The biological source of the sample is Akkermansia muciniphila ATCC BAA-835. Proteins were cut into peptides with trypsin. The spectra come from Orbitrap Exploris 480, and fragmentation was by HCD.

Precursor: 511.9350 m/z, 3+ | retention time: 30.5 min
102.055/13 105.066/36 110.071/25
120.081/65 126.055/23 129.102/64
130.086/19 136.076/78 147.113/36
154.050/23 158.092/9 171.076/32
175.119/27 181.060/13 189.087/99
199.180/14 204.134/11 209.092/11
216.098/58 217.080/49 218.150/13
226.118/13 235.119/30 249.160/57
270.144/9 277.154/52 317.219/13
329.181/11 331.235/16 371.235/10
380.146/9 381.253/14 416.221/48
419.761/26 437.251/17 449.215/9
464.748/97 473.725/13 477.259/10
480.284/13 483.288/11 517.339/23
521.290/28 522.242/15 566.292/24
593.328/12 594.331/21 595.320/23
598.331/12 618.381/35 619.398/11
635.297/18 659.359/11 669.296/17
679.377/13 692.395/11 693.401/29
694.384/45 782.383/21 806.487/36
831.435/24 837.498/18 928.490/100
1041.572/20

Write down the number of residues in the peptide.
Number of residues: 13.

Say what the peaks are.
y1 = 147.113, y4 = 480.284, y6 = 694.384, y7 = 831.435, y7^2 = 416.221, y8 = 928.490, y8^2 = 464.748, y9 = 1041.572, y9^2 = 521.290, y11^2 = 659.359, b2 = 217.080, b3 = 380.146, y1-H2O = 129.102, y1-NH3 = 130.086, a2 = 189.087, internal-PH = 235.119, internal-YI-CO = 249.160, internal-YI = 277.154, internal-PHVD = 449.215, internal-PHVDGY = 669.296, immonium E = 102.055, immonium H = 110.071, immonium Y = 136.076

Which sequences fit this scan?
SEYILPHVDGYLK
Confidence: 99%